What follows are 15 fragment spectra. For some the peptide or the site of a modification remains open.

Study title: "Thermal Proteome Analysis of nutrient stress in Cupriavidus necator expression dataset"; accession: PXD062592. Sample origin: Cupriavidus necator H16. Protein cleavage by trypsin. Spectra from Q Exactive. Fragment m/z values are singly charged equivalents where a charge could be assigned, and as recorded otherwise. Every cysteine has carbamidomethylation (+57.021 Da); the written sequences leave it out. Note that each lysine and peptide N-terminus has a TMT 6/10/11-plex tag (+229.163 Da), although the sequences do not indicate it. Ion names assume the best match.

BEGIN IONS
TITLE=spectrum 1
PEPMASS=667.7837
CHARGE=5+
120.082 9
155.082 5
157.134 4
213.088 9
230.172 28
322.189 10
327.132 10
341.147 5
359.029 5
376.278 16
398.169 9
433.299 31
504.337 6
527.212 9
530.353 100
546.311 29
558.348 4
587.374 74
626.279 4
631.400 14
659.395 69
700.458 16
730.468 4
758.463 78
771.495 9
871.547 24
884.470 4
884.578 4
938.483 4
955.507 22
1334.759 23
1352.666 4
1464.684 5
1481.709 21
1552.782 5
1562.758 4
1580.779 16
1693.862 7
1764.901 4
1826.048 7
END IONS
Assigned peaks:
530.353: y3
758.463: b6
587.374: y4
659.395: b5
433.299: y2
546.311: b4
230.172: whole tag
871.547: b7
376.278: y1
700.458: y5
631.400: a5
327.132: internal PDN
398.169: internal PDNA
771.495: y6
527.212: internal PDQGE
213.088: internal PD
1826.048: b14
155.082: internal GP
341.147: internal PDQ
626.279: internal PDQGEV
884.578: y7
558.348: internal AEK
730.468: a6
First choice: TASGIVIPDNAAEKPDQGEVLAIGPGK
ID confidence: good
Mods: only the fixed ones; Monoisotopic mass: 3333.8753 Da; Precursor error: +2.1 ppm

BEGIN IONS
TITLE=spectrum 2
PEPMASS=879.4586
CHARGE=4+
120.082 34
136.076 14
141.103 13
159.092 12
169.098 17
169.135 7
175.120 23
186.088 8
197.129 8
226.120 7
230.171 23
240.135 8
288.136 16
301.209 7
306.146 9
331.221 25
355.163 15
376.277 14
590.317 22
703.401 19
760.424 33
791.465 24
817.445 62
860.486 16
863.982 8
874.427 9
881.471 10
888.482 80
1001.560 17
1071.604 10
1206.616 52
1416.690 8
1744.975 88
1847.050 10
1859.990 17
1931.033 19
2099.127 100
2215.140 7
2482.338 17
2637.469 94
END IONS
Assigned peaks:
2099.127: y21
1744.975: y17
888.482: b8
817.445: b7
760.424: b6
331.221: y2
791.465: y16 2+
175.120: y1
230.171: whole tag
590.317: b4
1931.033: y19
703.401: b5
1001.560: b9
169.098: internal PA
1859.990: y18
860.486: a8
355.163: internal DPAA
136.076: imm. Y
141.103: internal PA-CO
186.088: internal AN
863.982: y17-H2O 2+
240.135: internal PAA
1416.690: b13
301.209: b1
226.120: internal PAG
First choice: AMGTIGGALANDDPAADYPAGVLGLGATVVTDRR
ID confidence: good
Mods: only the fixed ones; Monoisotopic mass: 3513.8089 Da; Precursor error: -1.0 ppm

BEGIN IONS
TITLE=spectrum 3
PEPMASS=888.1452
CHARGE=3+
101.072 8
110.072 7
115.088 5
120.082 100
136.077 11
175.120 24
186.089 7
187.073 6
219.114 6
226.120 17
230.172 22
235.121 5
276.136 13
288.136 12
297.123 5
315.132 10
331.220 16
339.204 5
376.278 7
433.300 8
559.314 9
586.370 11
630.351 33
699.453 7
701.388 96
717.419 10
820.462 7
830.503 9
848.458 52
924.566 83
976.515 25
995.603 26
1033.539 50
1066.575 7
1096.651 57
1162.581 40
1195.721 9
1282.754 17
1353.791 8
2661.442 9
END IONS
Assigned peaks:
120.082: imm. F
701.388: b5
924.566: y9
1096.651: y11
848.458: b6
1033.539: b8
1162.581: b9
630.351: b4
995.603: y10
976.515: b7
175.120: y1
230.172: whole tag
1282.754: y13
226.120: internal PQ
331.220: b1
276.136: internal FQ
586.370: y6
315.132: internal QGE
1195.721: y12
559.314: b3
101.072: imm. Q
1353.791: y14
820.462: a6
699.453: y7
186.089: internal QG
187.073: internal GE
219.114: internal AF
339.204: internal PQL
297.123: internal QGE-H2O
First choice: TPMAAFQGEFASVTAPQLGAVAIR
ID confidence: firm
Mods: only the fixed ones; Monoisotopic mass: 2661.4151 Da; Precursor error: -0.5 ppm

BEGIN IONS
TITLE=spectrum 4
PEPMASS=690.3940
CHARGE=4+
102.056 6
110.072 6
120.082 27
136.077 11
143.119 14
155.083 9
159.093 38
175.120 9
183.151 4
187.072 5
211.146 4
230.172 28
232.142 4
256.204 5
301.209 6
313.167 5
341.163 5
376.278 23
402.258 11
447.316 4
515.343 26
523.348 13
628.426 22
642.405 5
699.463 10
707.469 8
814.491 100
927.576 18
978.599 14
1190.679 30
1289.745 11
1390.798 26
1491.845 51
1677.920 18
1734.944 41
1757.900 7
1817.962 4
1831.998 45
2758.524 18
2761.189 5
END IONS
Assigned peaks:
814.491: b6
1491.845: y11
1831.998: y14
1734.944: y13
159.093: imm. W
1190.679: y8
230.172: whole tag
120.082: imm. F
1390.798: y10
515.343: b3
376.278: y1
628.426: b4
927.576: b7
1677.920: y12
978.599: y6
523.348: y2
1289.745: y9
402.258: b2
699.463: b5
155.083: internal PG
707.469: y4
301.209: b1
187.072: internal AD
341.163: internal PGW
183.151: internal LP-CO
211.146: internal LP
First choice: ATLLADLPGWTTVPDRDAIFK
ID confidence: firm
Mods: only the fixed ones; Monoisotopic mass: 2757.5471 Da; Precursor error: -0.1 ppm

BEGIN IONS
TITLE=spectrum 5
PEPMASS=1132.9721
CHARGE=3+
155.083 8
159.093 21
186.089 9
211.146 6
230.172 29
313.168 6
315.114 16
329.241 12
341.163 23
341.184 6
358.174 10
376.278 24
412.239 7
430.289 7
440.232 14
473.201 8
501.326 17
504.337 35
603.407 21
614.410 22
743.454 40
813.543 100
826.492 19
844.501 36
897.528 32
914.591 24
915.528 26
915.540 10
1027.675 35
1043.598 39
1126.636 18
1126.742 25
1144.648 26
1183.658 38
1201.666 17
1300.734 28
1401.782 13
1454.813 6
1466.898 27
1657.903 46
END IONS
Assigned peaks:
813.543: y5
1657.903: b15
743.454: b5
1043.598: b8
1183.658: b10-H2O
844.501: b6
1027.675: y7
504.337: y2
897.528: b7-H2O
230.172: whole tag
1300.734: b11
1466.898: y11
1144.648: b9
1126.742: y8
914.591: y6
376.278: y1
341.163: internal PGW
614.410: b4
159.093: imm. W
603.407: y3
826.492: b6-H2O
1126.636: b9-H2O
1201.666: b10
501.326: b3
315.114: internal CPG
440.232: internal PGWV
1401.782: b12
329.241: b1
358.174: internal AQTG
915.540: b7
186.089: internal AN
155.083: internal PG
430.289: b2
1454.813: b13-H2O
211.146: internal PL
First choice: VTALETAQTGVTANAICPGWVLTPLVQK
ID confidence: firm
Mods: only the fixed ones; Monoisotopic mass: 3395.8892 Da; Precursor error: +1.5 ppm

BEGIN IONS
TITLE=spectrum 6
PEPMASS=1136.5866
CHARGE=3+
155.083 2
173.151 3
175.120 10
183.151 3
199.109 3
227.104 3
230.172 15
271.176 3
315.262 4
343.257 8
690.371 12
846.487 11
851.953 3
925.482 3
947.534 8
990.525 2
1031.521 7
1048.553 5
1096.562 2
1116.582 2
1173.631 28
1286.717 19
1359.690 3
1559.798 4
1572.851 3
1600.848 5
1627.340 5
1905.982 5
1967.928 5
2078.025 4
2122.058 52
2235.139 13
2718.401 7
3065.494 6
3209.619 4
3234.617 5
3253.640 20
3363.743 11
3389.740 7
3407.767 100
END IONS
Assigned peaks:
3407.767: precursor
2122.058: b18
1173.631: y11
1286.717: y12
230.172: whole tag
2235.139: b19
690.371: b4
846.487: y8
175.120: y1
947.534: y9
343.257: b1
1031.521: b7-NH3
2718.401: y26
3065.494: y29
1905.982: b16
1600.848: b13
1048.553: b7
315.262: a1
1559.798: y15
227.104: internal PE
271.176: y2-NH3
1572.851: a13
1359.690: y26 2+
199.109: internal TP
155.083: internal PG
First choice: LTMDMARPGSTPLTFGTDLPETPGSFGILR
ID confidence: good
Mods: only the fixed ones; Monoisotopic mass: 3406.7468 Da; Precursor error: -2.6 ppm

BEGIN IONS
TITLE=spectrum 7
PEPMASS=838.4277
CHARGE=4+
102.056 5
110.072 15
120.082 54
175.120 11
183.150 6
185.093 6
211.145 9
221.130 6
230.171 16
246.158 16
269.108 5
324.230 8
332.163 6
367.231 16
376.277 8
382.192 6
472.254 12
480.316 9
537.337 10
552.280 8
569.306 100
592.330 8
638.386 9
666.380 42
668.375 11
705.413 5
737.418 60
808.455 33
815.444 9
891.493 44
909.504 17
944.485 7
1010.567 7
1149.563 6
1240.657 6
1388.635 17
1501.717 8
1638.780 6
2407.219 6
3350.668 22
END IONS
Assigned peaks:
569.306: y5
737.418: b5
120.082: imm. F
891.493: b7-H2O
666.380: b4
808.455: b6
909.504: b7
1388.635: y12
230.171: whole tag
246.158: y2
367.231: b1
110.072: imm. H
472.254: y4
175.120: y1
668.375: y6
537.337: b3
211.145: internal PL
480.316: b2
638.386: a4
815.444: y7
324.230: internal PLL
1501.717: y13
592.330: internal PLLMH
552.280: y5-NH3
944.485: y8
2407.219: b20
382.192: internal LMH
183.150: internal PL-CO
1240.657: b10-H2O
1638.780: y14
102.056: imm. E
705.413: internal PLLMHI
269.108: internal MH
First choice: HLGEAATFTTPLLMHIAEEDEFVPPEAR
ID confidence: firm
Mods: only the fixed ones; Monoisotopic mass: 3349.6856 Da; Precursor error: -1.2 ppm

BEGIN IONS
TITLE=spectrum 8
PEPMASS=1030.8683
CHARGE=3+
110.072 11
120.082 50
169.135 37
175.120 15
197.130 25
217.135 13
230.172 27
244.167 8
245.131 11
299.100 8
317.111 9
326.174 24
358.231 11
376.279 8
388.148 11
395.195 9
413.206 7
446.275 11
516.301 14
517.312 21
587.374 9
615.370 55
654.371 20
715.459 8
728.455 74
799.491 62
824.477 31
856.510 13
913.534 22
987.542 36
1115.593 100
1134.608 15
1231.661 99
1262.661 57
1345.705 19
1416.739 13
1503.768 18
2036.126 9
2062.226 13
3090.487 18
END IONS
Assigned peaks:
1115.593: b10
1231.661: y11
728.455: b5
799.491: b6
1262.661: b11
615.370: b4
120.082: imm. F
169.135: internal PV-CO
987.542: y9
824.477: y8
230.172: whole tag
197.130: internal PV
326.174: internal PVE
913.534: b8
517.312: y5
654.371: y6
1345.705: y12
1503.768: y14
175.120: y1
1134.608: y10
516.301: b3
856.510: b7
217.135: internal FP-CO
1416.739: y13
446.275: y4
358.231: b1
245.131: internal FP
110.072: imm. H
317.111: internal GGSD
587.374: a4
413.206: internal PVES
First choice: QGTVIAGGSDFPVESANPFYGLHAAVTR
ID confidence: firm
Mods: only the fixed ones; Monoisotopic mass: 3089.5773 Da; Precursor error: +1.9 ppm

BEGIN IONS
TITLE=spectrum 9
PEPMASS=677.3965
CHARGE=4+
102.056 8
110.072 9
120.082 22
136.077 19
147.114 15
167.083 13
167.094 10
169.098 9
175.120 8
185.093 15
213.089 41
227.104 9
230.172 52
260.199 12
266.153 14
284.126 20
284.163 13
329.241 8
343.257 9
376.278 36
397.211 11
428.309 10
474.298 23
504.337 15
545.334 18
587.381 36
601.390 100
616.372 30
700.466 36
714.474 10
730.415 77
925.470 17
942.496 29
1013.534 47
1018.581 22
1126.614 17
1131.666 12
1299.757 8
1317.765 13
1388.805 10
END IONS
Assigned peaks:
601.390: y3
730.415: b5
230.172: whole tag
1013.534: b8
213.089: internal PD
376.278: y1
616.372: b4
942.496: b7
474.298: b2
284.126: internal PDA
545.334: b3
925.470: b7-NH3
1126.614: b9
504.337: y2
185.093: internal PS
266.153: internal PSV-H2O
167.083: internal PS-H2O
284.163: internal PSV
397.211: internal PDAI
714.474: y4
343.257: b1
First choice: LMAANPDAILIAGAGTPSVLPQK
ID confidence: firm
Mods: only the fixed ones; Monoisotopic mass: 2705.5556 Da; Precursor error: +0.5 ppm

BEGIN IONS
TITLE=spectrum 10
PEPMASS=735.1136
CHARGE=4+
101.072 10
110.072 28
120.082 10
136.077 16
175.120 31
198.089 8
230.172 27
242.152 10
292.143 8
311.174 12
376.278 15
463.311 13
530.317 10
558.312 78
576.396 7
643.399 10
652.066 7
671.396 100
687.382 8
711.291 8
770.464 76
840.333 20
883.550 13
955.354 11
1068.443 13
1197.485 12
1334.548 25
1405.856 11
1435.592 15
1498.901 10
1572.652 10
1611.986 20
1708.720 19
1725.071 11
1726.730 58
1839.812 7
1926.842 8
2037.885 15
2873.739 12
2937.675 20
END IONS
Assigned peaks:
671.396: b5
558.312: b4
770.464: b6
1726.730: y14
175.120: y1
110.072: imm. H
230.172: whole tag
1334.548: y10
840.333: y6
1708.720: y14-H2O
1435.592: y11
2037.885: y17-NH3
883.550: b7
1068.443: y8
1197.485: y9
955.354: y7
1572.652: y12
242.152: internal IQ
120.082: imm. F
643.399: a5
101.072: imm. Q
530.317: a4
711.291: y5
1926.842: y16
292.143: internal PGH
1839.812: y15
First choice: AAGEIVIQSLPGHTHELDEFNCDR
ID confidence: firm
Mods: only the fixed ones; Monoisotopic mass: 2936.4290 Da; Precursor error: -1.2 ppm

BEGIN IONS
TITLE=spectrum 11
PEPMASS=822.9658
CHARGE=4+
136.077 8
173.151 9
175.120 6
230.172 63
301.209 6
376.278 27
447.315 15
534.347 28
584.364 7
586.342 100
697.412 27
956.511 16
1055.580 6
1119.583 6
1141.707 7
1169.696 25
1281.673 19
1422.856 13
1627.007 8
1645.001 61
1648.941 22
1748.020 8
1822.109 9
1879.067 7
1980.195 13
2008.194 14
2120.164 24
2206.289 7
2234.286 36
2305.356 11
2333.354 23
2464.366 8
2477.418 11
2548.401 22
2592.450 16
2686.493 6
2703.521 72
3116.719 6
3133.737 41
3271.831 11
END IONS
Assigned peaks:
586.342: b4
2703.521: y17
230.172: whole tag
2234.286: b14
534.347: y3
376.278: y1
697.412: y4
1169.696: b7
2120.164: y14
2333.354: b15
1281.673: y9
956.511: y6
2592.450: b17
447.315: y2
2008.194: b12
1980.195: a12
2477.418: y15
2305.356: a15
1822.109: b11
136.077: imm. Y
1141.707: a7
584.364: internal PEK
2206.289: a14
1055.580: y7
2686.493: y17-NH3
301.209: b1
First choice: AGLDPEKPPKTWPEVMQYSAK
ID confidence: firm
Mods: only the fixed ones; Monoisotopic mass: 3287.8399 Da; Precursor error: -1.8 ppm

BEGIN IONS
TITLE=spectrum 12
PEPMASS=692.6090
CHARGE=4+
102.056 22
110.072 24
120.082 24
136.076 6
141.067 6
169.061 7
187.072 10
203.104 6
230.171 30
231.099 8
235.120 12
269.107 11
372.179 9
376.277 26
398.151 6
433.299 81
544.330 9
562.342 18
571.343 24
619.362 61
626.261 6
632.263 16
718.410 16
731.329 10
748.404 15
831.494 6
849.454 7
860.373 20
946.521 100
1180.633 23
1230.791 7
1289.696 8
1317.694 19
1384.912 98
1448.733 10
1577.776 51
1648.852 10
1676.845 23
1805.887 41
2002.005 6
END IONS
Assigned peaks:
946.521: b7
433.299: y2
619.362: y4
1577.776: b12
1805.887: b14
230.171: whole tag
376.277: y1
571.343: b4
110.072: imm. H
120.082: imm. F
1676.845: b13
1180.633: b9
102.056: imm. E
1317.694: b10
562.342: y3
718.410: b5
632.263: internal PHHME
748.404: y5
235.120: internal PH
269.107: internal HM
731.329: internal PHHMEV
187.072: internal EG
1448.733: b11
1648.852: a13
372.179: internal PHH
544.330: y3-H2O
231.099: internal TE
1289.696: a10
849.454: y6
169.061: internal EG-H2O
203.104: internal TE-CO
831.494: b6
398.151: internal HME
2002.005: b16-H2O
First choice: GIGNFLDPHHMEVELTEGEGK
ID confidence: firm
Mods: only the fixed ones; Monoisotopic mass: 2766.4053 Da; Precursor error: +0.6 ppm

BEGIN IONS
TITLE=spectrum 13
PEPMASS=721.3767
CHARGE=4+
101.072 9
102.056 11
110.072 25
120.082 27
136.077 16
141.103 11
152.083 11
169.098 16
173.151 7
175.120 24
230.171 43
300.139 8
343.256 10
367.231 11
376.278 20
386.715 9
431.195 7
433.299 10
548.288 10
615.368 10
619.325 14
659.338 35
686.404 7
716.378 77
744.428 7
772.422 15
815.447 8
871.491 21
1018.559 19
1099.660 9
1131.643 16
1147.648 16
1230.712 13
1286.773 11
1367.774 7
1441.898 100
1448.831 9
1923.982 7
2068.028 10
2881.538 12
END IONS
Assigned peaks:
716.378: y6
230.171: whole tag
659.338: b3
120.082: imm. F
110.072: imm. H
175.120: y1
871.491: b5
1018.559: b6
169.098: internal PA
1131.643: b7
136.077: imm. Y
772.422: b4
619.325: y5
1230.712: b8
367.231: b1
141.103: internal PA-CO
102.056: imm. E
548.288: y4
2068.028: b15
101.072: imm. Q
386.715: b4 2+
815.447: y7
300.139: internal PAM
1367.774: b9
744.428: a4
First choice: HYEIVFIVHP[Oxidation]DQSEQVPAMIER
ID confidence: fair
Other contenders: HYEIVFIVH[Oxidation]PDQSEQVPAMIER - speculative
Positional isomers that this scan does not fully resolve.

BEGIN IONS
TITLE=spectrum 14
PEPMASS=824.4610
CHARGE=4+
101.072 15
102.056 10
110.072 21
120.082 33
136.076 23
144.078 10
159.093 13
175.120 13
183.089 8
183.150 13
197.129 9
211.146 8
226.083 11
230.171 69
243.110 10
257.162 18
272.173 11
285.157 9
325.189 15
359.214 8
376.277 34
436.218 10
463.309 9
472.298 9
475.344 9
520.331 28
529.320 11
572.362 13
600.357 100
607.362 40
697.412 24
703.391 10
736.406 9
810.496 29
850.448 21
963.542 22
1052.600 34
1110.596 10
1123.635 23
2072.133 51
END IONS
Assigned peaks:
600.357: b4
230.171: whole tag
2072.133: b15
607.362: y4
376.277: y1
1052.600: b8
120.082: imm. F
810.496: b6
520.331: y3
697.412: b5
1123.635: b9
963.542: y7
850.448: y6
101.072: imm. Q
325.189: internal PLN
572.362: a4
183.150: internal PL-CO
529.320: b3
243.110: internal NQ
1110.596: y8
102.056: imm. E
472.298: b2
736.406: y5
463.309: y2
359.214: b1
211.146: internal PL
First choice: ELGAPLNQAVTEDKFLFLNESGSK
ID confidence: firm
Mods: only the fixed ones; Monoisotopic mass: 3293.8116 Da; Precursor error: +1.0 ppm

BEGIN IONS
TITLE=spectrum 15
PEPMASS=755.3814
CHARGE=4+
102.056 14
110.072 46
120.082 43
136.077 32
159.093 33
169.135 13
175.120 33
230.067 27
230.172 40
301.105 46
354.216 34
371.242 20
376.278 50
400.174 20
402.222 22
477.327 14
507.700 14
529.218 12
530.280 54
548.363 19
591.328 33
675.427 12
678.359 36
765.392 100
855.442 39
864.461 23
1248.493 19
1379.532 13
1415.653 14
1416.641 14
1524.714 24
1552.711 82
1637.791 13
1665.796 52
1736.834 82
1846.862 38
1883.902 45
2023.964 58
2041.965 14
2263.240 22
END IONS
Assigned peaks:
765.392: y7
1736.834: b14
1552.711: b12
2023.964: b17-H2O
530.280: b3
1665.796: b13
110.072: imm. H
1883.902: b15
120.082: imm. F
230.172: whole tag
855.442: b6
678.359: y6
354.216: y3-NH3
159.093: imm. W
175.120: y1
591.328: y5
136.077: imm. Y
1524.714: a12
864.461: y8
402.222: b2
371.242: y3
102.056: imm. E
2041.965: b17
1415.653: b11
1637.791: a13
First choice: GDQPLDWGMGEHLAFASLVSSGYPVR
ID confidence: firm
Mods: only the fixed ones; Monoisotopic mass: 3017.4908 Da; Precursor error: +1.9 ppm